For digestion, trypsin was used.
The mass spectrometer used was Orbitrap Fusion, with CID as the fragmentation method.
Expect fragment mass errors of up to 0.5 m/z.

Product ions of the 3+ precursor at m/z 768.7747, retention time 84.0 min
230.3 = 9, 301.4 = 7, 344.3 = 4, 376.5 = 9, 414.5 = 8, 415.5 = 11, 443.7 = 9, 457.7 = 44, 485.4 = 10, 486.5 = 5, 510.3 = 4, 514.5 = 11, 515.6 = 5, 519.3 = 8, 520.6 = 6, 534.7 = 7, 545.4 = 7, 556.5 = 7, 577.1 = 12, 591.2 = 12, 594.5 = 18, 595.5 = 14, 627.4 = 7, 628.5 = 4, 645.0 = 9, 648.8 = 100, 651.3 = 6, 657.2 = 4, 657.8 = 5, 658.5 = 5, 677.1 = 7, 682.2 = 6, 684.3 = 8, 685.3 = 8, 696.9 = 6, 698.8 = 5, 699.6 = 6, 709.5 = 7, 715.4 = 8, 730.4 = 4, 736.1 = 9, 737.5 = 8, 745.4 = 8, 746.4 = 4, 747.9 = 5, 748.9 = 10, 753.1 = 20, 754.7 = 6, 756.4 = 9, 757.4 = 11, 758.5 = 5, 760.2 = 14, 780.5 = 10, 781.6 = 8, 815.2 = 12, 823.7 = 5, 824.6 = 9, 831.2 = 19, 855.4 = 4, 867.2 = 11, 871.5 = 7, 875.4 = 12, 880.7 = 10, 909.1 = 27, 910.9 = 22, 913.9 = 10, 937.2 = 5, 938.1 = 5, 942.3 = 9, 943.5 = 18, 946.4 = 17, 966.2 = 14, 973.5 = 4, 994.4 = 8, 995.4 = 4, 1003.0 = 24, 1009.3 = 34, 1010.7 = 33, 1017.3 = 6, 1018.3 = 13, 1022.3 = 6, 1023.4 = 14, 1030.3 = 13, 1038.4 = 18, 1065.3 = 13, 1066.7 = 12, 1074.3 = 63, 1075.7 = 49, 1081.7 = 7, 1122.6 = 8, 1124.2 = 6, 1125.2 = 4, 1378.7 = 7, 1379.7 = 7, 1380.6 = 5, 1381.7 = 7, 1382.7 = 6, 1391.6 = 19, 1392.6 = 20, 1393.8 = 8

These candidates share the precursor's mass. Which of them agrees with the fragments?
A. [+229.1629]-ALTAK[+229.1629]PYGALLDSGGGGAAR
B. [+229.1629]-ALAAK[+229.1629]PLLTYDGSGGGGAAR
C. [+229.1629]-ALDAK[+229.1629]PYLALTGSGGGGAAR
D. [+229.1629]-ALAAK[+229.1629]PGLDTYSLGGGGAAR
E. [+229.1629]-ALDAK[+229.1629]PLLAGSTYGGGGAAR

Chosen: D ([+229.1629]-ALAAK[+229.1629]PGLDTYSLGGGGAAR). Match counts for b and y ions: 16 for A, 23 for B, 12 for C, 30 for D and 13 for E.

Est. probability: 0.99
Interpreted peaks: b9++ (648.8) | b5++ (457.7) | y11 (1009.3) | b6 (1010.7) | b14++ (909.1) | y19++ (1003.0) | y17++ (910.9) | y15 13C (1392.6) | y15 (1391.6) | y18++ (946.4) | b16++ (966.2) | b19++ (1065.3) | b18++ (1030.3) | b8++ (591.2) | y16++ (875.4) | b11++ (780.5) | b13++ (880.7) | b3 (485.4) | y9 (745.4) | y7 (545.4) | b4 (556.5) | b10++ (698.8) | y9 13C (746.4)